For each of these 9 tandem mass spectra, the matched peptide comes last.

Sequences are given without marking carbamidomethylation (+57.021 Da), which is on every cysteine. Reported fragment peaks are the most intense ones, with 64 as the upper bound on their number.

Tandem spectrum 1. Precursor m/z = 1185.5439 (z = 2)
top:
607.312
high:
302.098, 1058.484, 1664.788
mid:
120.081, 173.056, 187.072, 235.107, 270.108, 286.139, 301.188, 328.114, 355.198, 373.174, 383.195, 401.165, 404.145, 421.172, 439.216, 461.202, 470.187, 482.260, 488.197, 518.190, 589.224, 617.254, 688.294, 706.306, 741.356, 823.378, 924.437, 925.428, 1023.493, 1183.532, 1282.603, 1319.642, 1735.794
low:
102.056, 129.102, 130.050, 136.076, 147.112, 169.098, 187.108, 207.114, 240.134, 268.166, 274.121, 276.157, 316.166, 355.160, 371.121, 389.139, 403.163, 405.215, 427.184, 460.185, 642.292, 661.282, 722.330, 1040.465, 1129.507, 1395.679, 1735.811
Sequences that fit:
  DGEVSFAPGDIVCVTTDPAYEK: 99%
Elemental formula: C103H156N24O38S
Matched intensity: 71%
Taxon: Trypanosoma brucei
Precursor neutral mass: 2369.073 Da
Ion assignments: immonium E at 102.056 | immonium F at 120.081 | y1-H2O at 129.102 | immonium Y at 136.076 | y1 at 147.112 | AP internal at 169.098 | b2 at 173.056 | GE internal at 187.072 | VS internal at 187.108 | SF-CO internal at 207.114 | SF internal at 235.107 | PGD internal at 270.108 | y2 at 276.157 | GEV internal at 286.139 | b3 at 302.098 | FAP internal at 316.166 | PGDI internal at 383.195 | b4 at 401.165 | VSFA internal at 405.215 | y3 at 439.216 | PAYE internal at 461.202 | b5-H2O at 470.187 | PGDIV internal at 482.260 | b5 at 488.197 | y5 at 607.312 | b6-H2O at 617.254 | PGDIVC internal at 642.292 | b7-H2O at 688.294 | b7 at 706.306 | y6 at 722.330 | y7 at 823.378 | y8 at 924.437 | y9 at 1023.493 | y10 at 1183.532 | y11 at 1282.603 | y12 at 1395.679 | y15 at 1664.788 | y16 at 1735.811

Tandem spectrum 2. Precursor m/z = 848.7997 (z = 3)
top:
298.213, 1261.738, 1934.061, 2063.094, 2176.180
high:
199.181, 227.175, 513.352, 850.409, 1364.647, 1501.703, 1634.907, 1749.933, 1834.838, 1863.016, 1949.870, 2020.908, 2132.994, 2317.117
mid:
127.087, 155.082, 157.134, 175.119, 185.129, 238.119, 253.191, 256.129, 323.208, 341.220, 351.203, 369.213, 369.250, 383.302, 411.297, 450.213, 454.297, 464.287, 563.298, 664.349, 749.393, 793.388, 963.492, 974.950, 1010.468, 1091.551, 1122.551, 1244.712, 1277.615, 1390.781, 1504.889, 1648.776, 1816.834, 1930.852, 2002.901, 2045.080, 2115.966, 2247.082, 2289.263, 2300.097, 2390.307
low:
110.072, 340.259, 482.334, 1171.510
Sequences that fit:
  GPTLLEALDMLEPPVRPSDKPLR: 99%
Elemental formula: C113H190N30O34S
Matched intensity: 56%
Precursor neutral mass: 2543.377 Da
Ion assignments: a2 at 127.087 | b2 at 155.082 | AL-CO internal at 157.134 | y1 at 175.119 | AL internal at 185.129 | LL-CO internal at 199.181 | LL internal at 227.175 | b3-H2O at 238.119 | b3 at 256.129 | a4 at 341.220 | b4-H2O at 351.203 | b4 at 369.213 | b5-H2O at 464.287 | y4 at 513.352 | y11-NH3 at 1244.712 | y11 at 1261.738 | y12 at 1390.781 | y14 at 1634.907 | y15 at 1749.933 | y16 at 1863.016 | y17 at 1934.061 | y18-H2O at 2045.080 | y18 at 2063.094 | y19 at 2176.180 | y20 at 2289.263 | y21 at 2390.307

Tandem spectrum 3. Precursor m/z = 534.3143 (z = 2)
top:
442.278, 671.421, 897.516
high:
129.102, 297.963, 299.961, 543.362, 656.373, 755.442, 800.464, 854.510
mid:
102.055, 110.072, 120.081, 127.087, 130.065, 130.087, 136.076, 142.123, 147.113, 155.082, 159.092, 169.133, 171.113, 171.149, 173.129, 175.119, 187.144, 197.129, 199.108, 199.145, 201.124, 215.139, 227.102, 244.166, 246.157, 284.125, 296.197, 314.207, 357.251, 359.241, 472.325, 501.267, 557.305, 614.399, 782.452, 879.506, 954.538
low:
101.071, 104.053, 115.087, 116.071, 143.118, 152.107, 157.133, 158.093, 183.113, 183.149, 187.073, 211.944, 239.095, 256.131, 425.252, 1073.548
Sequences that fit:
  LGPEGAALLAR: 99%
Elemental formula: C47H82N14O14
Matched intensity: 37%
Taxon: Trypanosoma brucei
Precursor neutral mass: 1066.614 Da
Ion assignments: immonium E at 102.055 | a2 at 143.118 | y1-NH3 at 158.093 | b2 at 171.113 | y1 at 175.119 | y2 at 246.157 | GPE internal at 284.125 | y3 at 359.241 | y4 at 472.325 | y5 at 543.362 | y6 at 614.399 | y7 at 671.421 | y8-H2O at 782.452 | y8 at 800.464 | y9-H2O at 879.506 | y9 at 897.516 | y10 at 954.538

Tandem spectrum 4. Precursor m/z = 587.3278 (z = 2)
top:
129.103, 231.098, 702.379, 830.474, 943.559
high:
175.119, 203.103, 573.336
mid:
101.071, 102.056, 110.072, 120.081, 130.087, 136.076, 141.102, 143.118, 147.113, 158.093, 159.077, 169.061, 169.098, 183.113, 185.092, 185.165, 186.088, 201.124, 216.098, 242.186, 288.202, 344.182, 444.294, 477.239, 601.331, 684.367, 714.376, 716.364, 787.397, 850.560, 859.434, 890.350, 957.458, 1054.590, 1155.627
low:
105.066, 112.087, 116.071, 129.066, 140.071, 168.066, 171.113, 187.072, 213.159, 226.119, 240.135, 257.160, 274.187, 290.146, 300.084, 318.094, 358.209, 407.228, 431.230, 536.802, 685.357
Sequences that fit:
  TELKEEGIVR: 99%
Elemental formula: C50H88N14O18
Matched intensity: 65%
Taxon: Trypanosoma brucei
Precursor neutral mass: 1172.641 Da
Ion assignments: immonium E at 102.056 | immonium R-NH3 at 112.087 | GI-CO internal at 143.118 | y1-NH3 at 158.093 | EG-CO internal at 159.077 | EG-H2O internal at 169.061 | GI internal at 171.113 | y1 at 175.119 | IV-CO internal at 185.165 | EG internal at 187.072 | a2 at 203.103 | IV internal at 213.159 | b2 at 231.098 | LK internal at 242.186 | y2-NH3 at 257.160 | y2 at 274.187 | b3 at 344.182 | y7-NH3^2 at 407.228 | y4 at 444.294 | y9^2 at 536.802 | y5 at 573.336 | y6-H2O at 684.367 | y6-NH3 at 685.357 | y6 at 702.379 | y7 at 830.474 | y8 at 943.559 | y9-H2O at 1054.590

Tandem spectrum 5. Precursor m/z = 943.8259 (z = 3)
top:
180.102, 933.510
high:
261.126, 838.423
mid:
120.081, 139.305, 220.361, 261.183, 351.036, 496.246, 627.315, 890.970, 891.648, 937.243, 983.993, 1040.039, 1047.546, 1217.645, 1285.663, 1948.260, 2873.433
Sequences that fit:
  LM[+15.9949]FTELLANPSHLEAVNPVLQGYTR: 90%
Elemental formula: C127H201N33O38S
Matched intensity: 46%
Taxon: Trypanosoma brucei
Precursor neutral mass: 2828.456 Da
Ion assignments: immonium F at 120.081 | b2 at 261.126 | y4 at 496.246 | y16^2 at 890.970 | y8 at 933.510 | y19^2 at 1040.039 | y9 at 1047.546 | y11 at 1217.645

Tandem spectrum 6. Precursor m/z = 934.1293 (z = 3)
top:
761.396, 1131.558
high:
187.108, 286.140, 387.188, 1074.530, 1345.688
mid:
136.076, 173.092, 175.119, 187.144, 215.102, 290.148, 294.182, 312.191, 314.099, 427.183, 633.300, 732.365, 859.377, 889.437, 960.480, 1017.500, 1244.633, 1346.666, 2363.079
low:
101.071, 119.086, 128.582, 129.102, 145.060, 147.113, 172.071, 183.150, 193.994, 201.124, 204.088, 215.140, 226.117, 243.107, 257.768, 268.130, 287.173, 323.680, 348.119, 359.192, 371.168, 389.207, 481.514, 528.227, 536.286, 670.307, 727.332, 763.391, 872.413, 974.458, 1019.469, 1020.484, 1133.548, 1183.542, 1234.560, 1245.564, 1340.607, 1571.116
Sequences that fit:
  DVATPSTSESVGNPITIGGGAQPQFVDR: 99%
Elemental formula: C119H190N34O44
Matched intensity: 73%
Taxon: Trypanosoma brucei
Precursor neutral mass: 2799.366 Da
Ion assignments: immonium Q at 101.071 | GN internal at 172.071 | AT internal at 173.092 | y1 at 175.119 | a2 at 187.108 | IT-CO internal at 187.144 | b2 at 215.102 | IT internal at 215.140 | QP internal at 226.117 | GGGA internal at 243.107 | b3-H2O at 268.130 | b3 at 286.140 | y2 at 290.148 | PIT-H2O internal at 294.182 | PIT internal at 312.191 | a4 at 359.192 | b4 at 387.188 | y3 at 389.207 | y4 at 536.286 | y6 at 761.396 | y7-NH3 at 872.413 | y7 at 889.437 | y8 at 960.480 | y9 at 1017.500 | y10 at 1074.530 | y11 at 1131.558 | y12 at 1244.633 | b13 at 1245.564 | y13 at 1345.688

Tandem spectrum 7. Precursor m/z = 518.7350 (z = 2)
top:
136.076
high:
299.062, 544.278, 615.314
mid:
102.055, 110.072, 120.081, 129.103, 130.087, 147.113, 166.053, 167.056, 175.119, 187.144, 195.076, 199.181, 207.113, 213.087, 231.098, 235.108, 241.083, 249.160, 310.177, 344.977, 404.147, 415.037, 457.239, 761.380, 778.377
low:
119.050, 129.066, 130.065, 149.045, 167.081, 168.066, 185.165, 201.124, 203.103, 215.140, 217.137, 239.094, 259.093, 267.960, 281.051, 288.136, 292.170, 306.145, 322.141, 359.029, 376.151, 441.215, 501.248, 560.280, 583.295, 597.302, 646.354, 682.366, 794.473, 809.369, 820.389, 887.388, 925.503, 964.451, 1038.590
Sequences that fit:
  EEYASFYK: 99%
Elemental formula: C49H65N9O16
Matched intensity: 59%
Taxon: Trypanosoma brucei
Precursor neutral mass: 1035.455 Da
Ion assignments: a1 at 102.055 | immonium F at 120.081 | y1-H2O at 129.103 | y1-NH3 at 130.087 | immonium Y at 136.076 | y1 at 147.113 | YA-CO internal at 207.113 | a2 at 231.098 | YA internal at 235.108 | b2-H2O at 241.083 | b2 at 259.093 | ASF-H2O internal at 288.136 | ASF internal at 306.145 | y2 at 310.177 | YAS internal at 322.141 | b3-H2O at 404.147 | y4 at 544.278 | y5-H2O at 597.302 | y5 at 615.314 | y6 at 778.377

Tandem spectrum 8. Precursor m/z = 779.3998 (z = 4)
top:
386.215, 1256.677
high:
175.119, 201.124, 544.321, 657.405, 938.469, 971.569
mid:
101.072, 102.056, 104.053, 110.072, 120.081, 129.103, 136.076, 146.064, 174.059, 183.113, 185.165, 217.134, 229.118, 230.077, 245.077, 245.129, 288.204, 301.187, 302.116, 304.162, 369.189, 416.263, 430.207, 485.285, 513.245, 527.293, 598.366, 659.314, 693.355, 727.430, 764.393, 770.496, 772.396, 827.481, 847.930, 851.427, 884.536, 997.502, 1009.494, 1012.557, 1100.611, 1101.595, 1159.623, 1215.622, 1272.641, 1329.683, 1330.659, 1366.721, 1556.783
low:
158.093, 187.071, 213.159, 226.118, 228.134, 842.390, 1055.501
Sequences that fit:
  IRPFVNPNPEKGETDIGQLASSAFLEER: 90%
Elemental formula: C137H216N38O45
Matched intensity: 21%
Taxon: Trypanosoma brucei
Precursor neutral mass: 3113.570 Da
Ion assignments: immonium Q at 101.072 | immonium E at 102.056 | immonium F at 120.081 | y1-NH3 at 158.093 | y1 at 175.119 | y2 at 304.162 | y5 at 693.355 | b6 at 727.430 | y6 at 764.393 | b15^2 at 847.930 | y7 at 851.427 | y8 at 938.469 | y9 at 1009.494

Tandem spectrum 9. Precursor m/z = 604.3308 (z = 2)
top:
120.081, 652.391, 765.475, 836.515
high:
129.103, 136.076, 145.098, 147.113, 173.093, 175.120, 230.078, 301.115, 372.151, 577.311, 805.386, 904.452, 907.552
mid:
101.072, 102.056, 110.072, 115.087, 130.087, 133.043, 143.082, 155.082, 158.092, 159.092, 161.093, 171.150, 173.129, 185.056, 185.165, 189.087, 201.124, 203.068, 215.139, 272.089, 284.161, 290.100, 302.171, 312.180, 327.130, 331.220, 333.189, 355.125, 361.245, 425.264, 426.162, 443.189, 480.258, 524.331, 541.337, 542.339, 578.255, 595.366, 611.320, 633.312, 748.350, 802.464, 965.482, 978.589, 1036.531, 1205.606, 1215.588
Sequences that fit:
  DNAAALGAVLHR: 99%
Elemental formula: C51H86N18O16
Matched intensity: 46%
Taxon: Trypanosoma brucei
Precursor neutral mass: 1206.647 Da
Ion assignments: immonium H at 110.072 | AA-CO internal at 115.087 | AA internal at 143.082 | y1-NH3 at 158.092 | y1 at 175.120 | b2 at 230.078 | b3 at 301.115 | y2 at 312.180 | b4-NH3 at 355.125 | b4 at 372.151 | y3 at 425.264 | b5-NH3 at 426.162 | b5 at 443.189 | y4 at 524.331 | y5 at 595.366 | y6 at 652.391 | y7 at 765.475 | y8 at 836.515 | y9 at 907.552 | y10 at 978.589

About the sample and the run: Species of origin: Trypanosoma brucei. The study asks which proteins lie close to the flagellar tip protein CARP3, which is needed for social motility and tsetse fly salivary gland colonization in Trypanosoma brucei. BioID streptavidin enrichment; short SDS-PAGE single band, reduction, alkylation, in-gel trypsin digest; nanoLC C18 108 min gradient on Q Exactive, positive mode, top-12 data-dependent HCD. Peptides were produced with trypsin as the protease. The instrument in this experiment was Q Exactive. Fragments with a clear isotope pattern were recalculated as singly charged ions.